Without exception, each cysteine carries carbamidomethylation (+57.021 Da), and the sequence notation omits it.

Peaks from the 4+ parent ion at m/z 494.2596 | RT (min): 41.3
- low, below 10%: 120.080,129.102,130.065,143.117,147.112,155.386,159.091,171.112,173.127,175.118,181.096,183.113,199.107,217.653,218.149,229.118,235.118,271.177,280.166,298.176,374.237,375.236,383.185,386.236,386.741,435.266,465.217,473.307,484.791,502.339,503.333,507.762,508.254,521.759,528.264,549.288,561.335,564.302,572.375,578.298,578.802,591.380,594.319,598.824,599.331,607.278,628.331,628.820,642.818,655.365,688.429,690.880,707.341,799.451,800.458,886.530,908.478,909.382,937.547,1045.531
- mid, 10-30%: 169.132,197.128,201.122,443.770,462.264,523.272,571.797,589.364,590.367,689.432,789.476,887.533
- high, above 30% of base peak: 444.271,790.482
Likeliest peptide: KAEAERDELIEEVSSLR, fairly high
Modifications: none | Calculated mass: 1973.0065 Da | Precursor error: +1.4 ppm | Bond coverage: 9 of 16 | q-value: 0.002 | From protein: Non-muscle myosin heavy chain II (nmy-2, Q22869) | Protein positions: 1713-1729 | Taxon: Caenorhabditis elegans | Measured neutral mass: 1973.009 Da | Order not shown by the fragments: K1-E3, A4-E8, S15-L16
Peak labels:
| m/z | ion |
|---|---|
| 462.264 | y4 |
| 521.759 | b9²⁺ |
| 175.118 | y1 |
| 642.818 | b11²⁺ |
| 707.341 | b12²⁺ |
| 561.335 | y5 |
| 578.802 | y10-H2O²⁺ |
| 549.288 | y14³⁺ |
| 375.236 | y3 |
| 578.298 | b10²⁺ |
| 465.217 | b8²⁺ |
| 271.177 | y2-NH3 |
| 183.113 | b2-NH3 |
| 383.185 | b4-NH3 |

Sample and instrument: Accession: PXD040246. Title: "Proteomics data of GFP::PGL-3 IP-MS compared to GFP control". The specimen is from Caenorhabditis elegans. Recorded for this sample: material: embryos; treatment: heat stress (26 °C); extract: GFP-Trap immunoprecipitation. Protease for the digest: trypsin. MS2 spectra: HCD, acquired on Orbitrap Exploris 480.